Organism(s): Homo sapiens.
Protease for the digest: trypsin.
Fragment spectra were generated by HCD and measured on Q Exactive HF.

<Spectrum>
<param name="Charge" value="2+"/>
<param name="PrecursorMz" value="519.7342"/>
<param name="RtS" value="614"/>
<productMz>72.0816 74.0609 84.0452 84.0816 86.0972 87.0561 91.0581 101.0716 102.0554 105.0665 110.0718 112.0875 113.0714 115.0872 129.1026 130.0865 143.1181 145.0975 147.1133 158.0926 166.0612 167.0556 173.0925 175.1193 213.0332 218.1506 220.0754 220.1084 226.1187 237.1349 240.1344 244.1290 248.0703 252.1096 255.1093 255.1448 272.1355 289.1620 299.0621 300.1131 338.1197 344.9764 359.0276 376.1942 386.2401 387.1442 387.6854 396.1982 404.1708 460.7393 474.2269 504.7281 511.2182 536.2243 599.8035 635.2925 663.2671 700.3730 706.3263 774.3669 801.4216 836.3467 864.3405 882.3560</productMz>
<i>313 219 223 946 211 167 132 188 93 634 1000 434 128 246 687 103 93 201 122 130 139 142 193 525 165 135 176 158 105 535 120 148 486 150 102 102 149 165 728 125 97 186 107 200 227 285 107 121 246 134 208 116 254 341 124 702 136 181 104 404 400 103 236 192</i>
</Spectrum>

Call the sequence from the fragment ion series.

The neutral mass is 1037.454 Da for the 2+ precursor at m/z 519.7342.

y ions: C-terminus first, starting mass water plus a proton (19.018):
y1 175.1193: +156.1015 = R
y2 289.1620: +114.0427 = N
y3 376.1942: +87.0322 = S
y4 536.2243: +160.0301 = C(+57.02)
y5 635.2925: +99.0682 = V
Whole peptide (MH+) minus the last y ion: 403.17 = a gap that this step does not resolve

Series: b; read from: N-terminus; start: a proton (1.007):
b2 248.0703: +247.0630 = a gap that could be C(+57.02) + S
b3 404.1708: +156.1005 = R
b5 663.2671: +259.0963 = a gap that could be C(+57.02) + V, or M + Q
b7 864.3405: +201.0734 = a gap that could be N + S
MH+ less water exceeds the last b ion by 156.11, corresponding to R

That gives (247.0630 Da)RVC[Carbamidomethyl]SNR; these steps do not settle the rest.

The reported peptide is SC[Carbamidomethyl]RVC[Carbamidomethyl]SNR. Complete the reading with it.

247.0630: SC[Carbamidomethyl], 247.063 by calculation
The whole peptide comes to 1037.449 Da, against 1037.454 measured.

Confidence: 99%
Assignments:
72.0816	immonium V
87.0561	immonium N
112.0875	immonium R-NH3
158.0926	y1-NH3+
175.1193	y1+
220.0754	a2+
248.0703	b2+
272.1355	y2-NH3+
289.1620	y2+
376.1942	y3+
387.1442	b3-NH3+
387.6854	y6-NH3++
396.1982	y6++
404.1708	b3+
511.2182	precursor-NH3++
536.2243	y4+
635.2925	y5+
663.2671	b5+
774.3669	y6-NH3+
836.3467	a7+
864.3405	b7+